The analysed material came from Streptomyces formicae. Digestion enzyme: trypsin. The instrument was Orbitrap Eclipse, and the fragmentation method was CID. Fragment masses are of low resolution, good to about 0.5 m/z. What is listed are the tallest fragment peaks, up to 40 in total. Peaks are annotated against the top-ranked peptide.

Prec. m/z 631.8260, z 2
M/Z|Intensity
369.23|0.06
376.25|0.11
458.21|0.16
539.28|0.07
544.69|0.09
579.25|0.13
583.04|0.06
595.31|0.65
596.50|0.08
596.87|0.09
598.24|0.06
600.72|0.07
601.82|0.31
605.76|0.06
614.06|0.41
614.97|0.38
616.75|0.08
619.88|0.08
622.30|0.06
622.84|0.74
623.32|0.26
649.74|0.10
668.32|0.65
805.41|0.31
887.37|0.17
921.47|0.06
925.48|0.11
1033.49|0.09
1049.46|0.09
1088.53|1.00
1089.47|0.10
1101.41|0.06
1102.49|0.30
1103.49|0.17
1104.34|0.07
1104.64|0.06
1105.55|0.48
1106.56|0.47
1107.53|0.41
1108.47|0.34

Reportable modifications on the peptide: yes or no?
Yes, namely a TMTpro tag on the N-terminus.

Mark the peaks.
458.21: y4 | 595.31: y5 +H | 887.37: y7 +YE | 376.25: b1 +(tmtpro)-A | 539.28: b2 +Y | 668.32: b3 +E | 805.41: b4 +H | 1088.53: b7 +PAD | 544.69: b7^2 | 622.84: parent-H2O^2 | 596.50: y5 iso1 | 1089.47: b7 iso1

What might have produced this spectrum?
(tmtpro)-AYEHPADR (confidence 99%)

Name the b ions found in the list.
b1, b2, b3, b4 and b7.

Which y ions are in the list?
y4, y5 and y7.

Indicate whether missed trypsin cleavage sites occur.
None present.